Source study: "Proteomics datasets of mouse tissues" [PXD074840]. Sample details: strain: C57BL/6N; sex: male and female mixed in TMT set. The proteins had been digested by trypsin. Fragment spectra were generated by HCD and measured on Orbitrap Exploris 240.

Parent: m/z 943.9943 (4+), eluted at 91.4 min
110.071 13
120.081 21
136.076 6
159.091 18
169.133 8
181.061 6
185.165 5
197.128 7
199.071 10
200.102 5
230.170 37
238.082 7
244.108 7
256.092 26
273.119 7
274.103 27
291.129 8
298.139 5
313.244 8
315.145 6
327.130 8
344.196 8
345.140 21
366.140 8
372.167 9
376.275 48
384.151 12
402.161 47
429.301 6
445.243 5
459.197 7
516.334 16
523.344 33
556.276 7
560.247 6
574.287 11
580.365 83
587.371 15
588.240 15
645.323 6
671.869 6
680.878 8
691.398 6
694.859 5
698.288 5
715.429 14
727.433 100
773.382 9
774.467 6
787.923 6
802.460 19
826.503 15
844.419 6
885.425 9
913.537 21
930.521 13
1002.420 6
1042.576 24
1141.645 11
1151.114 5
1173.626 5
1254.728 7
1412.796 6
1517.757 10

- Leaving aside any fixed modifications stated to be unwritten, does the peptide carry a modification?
  Yes. To be listed: acetylation on the N-terminus, a TMT 6/10/11-plex tag on K13 and a TMT 6/10/11-plex tag on K32.

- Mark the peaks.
  y1 +K[+229.1629] at 376.275 | y2 +F at 523.344 | y3 +G at 580.365 | y4 +F at 727.433 | y5 +V at 826.503 | y6 +S at 913.537 | y7 +E at 1042.576 | y8 +V at 1141.645 | y9 +L at 1254.728 | y11 +SA at 1412.796 | b3 +[+42.0106]-SSG at 274.103 | b4 +A at 345.140 | b5 +G at 402.161 | b6 +W at 588.240 | b10 at 1002.420 | b13 +SAK[+229.1629] at 1517.757 | b2-H2O at 199.071 | b3-H2O at 256.092 | b4-H2O at 327.130 | b5-H2O at 384.151 | b7-H2O at 698.288 | a6 at 560.247 | internal PV-CO at 169.133 | internal PV at 197.128 | internal QA at 200.102 | internal GW at 244.108 | internal SGAG at 273.119 | internal WQ at 315.145 | internal PVF at 344.196 | internal GWQ at 372.167 | internal AK[+229.1629] at 429.301 | internal PVFT at 445.243 | internal GWQS at 459.197 | internal SAK[+229.1629] at 516.334 | internal PVFTE at 574.287 | internal ASAK[+229.1629] at 587.371 | internal PVFTEA at 645.323 | imm F at 120.081 | imm W at 159.091 | cleaved tag at 230.170

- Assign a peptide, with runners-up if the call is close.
  [+42.0106]-SSGAGWQSQASAK[+229.1629]PVFTEAQASALVESVFGFK[+229.1629]
P(correct): 99%

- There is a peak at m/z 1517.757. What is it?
  The peak at m/z 1517.757 is assigned to b13, which represents the first 13 residues (SSGAGWQSQASAK), charge 1+.

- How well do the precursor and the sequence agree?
  With a calculated m/z of 943.9951, the error comes to -0.9 ppm.

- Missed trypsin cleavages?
  None present.